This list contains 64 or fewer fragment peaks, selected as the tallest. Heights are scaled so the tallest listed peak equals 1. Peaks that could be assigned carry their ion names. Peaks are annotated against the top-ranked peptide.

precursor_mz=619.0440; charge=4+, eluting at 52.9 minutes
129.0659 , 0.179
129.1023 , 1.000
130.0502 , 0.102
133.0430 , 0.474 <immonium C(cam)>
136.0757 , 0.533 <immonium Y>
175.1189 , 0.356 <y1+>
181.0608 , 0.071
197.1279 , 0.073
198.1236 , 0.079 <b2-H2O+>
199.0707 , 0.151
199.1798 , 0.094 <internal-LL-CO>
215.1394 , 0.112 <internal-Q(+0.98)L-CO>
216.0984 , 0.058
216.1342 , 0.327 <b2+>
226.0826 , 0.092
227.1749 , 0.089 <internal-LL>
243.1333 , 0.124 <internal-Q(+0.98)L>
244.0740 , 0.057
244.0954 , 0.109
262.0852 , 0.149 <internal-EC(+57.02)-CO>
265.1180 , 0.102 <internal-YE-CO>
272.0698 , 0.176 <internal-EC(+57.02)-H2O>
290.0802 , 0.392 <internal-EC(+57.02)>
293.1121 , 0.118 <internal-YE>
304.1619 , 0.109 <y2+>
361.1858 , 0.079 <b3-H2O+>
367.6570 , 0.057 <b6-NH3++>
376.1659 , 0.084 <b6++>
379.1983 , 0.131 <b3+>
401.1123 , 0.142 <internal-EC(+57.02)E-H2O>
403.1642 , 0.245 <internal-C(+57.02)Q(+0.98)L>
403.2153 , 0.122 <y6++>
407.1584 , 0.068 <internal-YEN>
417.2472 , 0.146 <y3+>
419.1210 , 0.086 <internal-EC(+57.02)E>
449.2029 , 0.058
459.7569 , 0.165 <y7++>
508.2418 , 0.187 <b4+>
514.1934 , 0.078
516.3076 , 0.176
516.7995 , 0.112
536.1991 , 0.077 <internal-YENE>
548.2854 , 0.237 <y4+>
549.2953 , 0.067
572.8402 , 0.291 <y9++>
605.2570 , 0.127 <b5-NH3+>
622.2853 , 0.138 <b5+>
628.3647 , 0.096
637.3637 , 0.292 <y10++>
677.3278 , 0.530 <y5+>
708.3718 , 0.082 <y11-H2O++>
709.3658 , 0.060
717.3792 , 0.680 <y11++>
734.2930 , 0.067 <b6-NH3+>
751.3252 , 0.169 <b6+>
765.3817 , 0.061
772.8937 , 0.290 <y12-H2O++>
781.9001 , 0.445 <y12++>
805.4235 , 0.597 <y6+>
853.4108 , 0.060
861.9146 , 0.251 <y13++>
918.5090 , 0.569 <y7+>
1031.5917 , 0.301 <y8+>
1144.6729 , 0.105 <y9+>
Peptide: SKYENEC(+57.02)EC(+57.02)Q(+0.98)LLLKEMLER
Assignment confidence: very high
PTMs: carbamidomethylation on C7, carbamidomethylation on C9 and deamidation on Q10 | Formula: C103H169N27O37S3 | Precursor error: +5.4 ppm | Intensity explained: 79% | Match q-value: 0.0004 | Protein match: Filensin (BFSP1, Q12934) | Location: 125-143 | Precursor neutral mass: 2472.147 Da

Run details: In terms of species, the sample is from Homo sapiens. Experimental condition: material: lens fiber cells; extract: urea-insoluble fraction; lens region: cortex. The digesting enzyme was trypsin. Setup: Q Exactive, HCD.